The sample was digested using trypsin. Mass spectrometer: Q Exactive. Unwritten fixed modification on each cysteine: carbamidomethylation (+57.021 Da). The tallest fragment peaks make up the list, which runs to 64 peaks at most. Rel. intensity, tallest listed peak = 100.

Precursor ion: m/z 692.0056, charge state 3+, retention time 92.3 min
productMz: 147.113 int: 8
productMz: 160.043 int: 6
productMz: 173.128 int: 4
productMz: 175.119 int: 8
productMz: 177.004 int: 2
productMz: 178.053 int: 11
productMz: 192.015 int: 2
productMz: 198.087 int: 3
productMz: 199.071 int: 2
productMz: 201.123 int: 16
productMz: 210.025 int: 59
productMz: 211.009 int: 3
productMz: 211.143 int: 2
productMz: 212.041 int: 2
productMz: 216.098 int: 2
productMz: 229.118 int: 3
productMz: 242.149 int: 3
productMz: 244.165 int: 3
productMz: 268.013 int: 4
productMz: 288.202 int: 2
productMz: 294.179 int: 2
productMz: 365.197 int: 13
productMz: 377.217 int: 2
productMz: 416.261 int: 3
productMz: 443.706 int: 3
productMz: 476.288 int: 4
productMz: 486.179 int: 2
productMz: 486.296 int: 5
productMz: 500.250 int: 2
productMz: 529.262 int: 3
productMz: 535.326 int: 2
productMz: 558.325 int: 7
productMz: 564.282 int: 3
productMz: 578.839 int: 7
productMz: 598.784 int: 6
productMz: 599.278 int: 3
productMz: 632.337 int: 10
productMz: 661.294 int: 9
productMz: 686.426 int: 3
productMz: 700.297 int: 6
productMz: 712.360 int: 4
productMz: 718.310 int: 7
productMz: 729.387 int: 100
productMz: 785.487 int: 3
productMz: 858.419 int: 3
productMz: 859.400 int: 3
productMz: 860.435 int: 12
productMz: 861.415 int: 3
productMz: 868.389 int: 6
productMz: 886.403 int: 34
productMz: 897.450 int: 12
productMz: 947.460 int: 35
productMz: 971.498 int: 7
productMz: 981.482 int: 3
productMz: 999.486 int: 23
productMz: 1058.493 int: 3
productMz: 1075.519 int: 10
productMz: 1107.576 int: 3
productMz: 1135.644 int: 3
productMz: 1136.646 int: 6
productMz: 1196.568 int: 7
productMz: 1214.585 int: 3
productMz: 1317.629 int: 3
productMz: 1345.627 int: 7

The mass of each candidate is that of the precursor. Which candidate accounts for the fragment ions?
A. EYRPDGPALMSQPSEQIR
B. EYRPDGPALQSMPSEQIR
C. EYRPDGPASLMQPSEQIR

Candidate B, EYRPDGPALQSMPSEQIR. Matched b and y fragment ions: 14 for A, 18 for B and 11 for C.

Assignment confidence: 99%
Fragment ions: 175.119 = y1 | 288.202 = y2 | 416.261 = y3 | 632.337 = y5 | 729.387 = y6 | 365.197 = y6²⁺ | 860.435 = y7 | 947.460 = y8 | 1075.519 = y9 | 661.294 = b5 | 718.310 = b6 | 886.403 = b8 | 443.706 = b8²⁺ | 999.486 = b9 | 500.250 = b9²⁺ | 564.282 = b10²⁺ | 1214.585 = b11 | 1345.627 = b12 | 712.360 = y6-NH3 | 1058.493 = y9-NH3 | 529.262 = y9-H2O²⁺ | 700.297 = b6-H2O | 868.389 = b8-H2O | 981.482 = b9-H2O | 1196.568 = b11-H2O | 598.784 = b11-H2O²⁺ | 599.278 = b11-NH3²⁺ | 971.498 = a9 | 1317.629 = a12 | 198.087 = internal QS-H2O | 216.098 = internal QS | 242.149 = internal LQ